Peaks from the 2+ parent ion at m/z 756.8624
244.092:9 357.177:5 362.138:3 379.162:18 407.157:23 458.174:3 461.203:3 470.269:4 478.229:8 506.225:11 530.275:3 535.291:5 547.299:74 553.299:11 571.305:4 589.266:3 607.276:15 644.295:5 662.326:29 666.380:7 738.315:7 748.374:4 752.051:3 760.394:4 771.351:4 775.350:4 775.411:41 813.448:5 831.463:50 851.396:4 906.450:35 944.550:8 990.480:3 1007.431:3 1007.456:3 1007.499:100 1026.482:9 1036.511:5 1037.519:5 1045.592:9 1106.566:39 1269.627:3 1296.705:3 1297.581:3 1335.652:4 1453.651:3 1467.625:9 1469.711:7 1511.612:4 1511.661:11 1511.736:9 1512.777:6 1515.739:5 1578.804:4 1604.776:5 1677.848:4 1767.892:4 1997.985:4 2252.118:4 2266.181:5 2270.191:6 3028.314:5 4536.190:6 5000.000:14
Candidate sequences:
1) DAGYVTMLDPFQR (0.99)
PTMs: none
Theoretical neutral mass: 1511.7079 Da
Precursor mass error: +1.6 ppm
Bonds covered: 7 of 12
Observed mass: 1511.710 Da
Order taken from the database: D1-G3, P10-R13
What each peak is: b3+ = 244.092 | a4+ = 379.162 | b4+ = 407.157 | a5+ = 478.229 | b5+ = 506.225 | y4-NH3+ = 530.275 | y4+ = 547.299 | b6-H2O+ = 589.266 | b6+ = 607.276 | y5+ = 662.326 | b7+ = 738.315 | y6+ = 775.411 | b8+ = 851.396 | y7+ = 906.450 | y8-NH3+ = 990.480 | y8+ = 1007.499 | y9+ = 1106.566 | y10+ = 1269.627

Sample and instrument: The sample is from Adineta vaga. Sample details: material: whole animal soluble protein extract. The enzyme used for digestion was trypsin. Data were collected on timsTOF Pro.